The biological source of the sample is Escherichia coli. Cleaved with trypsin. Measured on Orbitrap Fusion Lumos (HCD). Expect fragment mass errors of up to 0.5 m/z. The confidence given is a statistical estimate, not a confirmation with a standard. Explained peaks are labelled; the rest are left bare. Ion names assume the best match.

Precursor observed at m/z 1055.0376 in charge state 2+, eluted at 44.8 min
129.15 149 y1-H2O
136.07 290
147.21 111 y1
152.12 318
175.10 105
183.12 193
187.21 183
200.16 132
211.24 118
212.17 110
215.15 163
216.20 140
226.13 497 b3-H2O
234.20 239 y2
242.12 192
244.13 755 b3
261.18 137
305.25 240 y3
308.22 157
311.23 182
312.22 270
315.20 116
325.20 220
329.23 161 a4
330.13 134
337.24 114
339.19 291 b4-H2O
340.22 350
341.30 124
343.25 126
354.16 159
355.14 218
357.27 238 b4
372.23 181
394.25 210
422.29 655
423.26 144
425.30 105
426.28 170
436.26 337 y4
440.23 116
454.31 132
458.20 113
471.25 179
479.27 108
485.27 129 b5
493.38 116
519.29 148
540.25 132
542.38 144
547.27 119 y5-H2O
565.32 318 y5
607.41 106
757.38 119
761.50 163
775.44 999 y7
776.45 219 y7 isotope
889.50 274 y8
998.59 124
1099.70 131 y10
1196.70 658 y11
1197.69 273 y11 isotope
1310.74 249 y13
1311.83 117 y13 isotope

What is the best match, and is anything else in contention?
AATLQDQAGGPPLNPIEMASK
Confidence: high, 99%
Alternatives: nothing close

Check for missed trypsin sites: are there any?
No missed cleavages.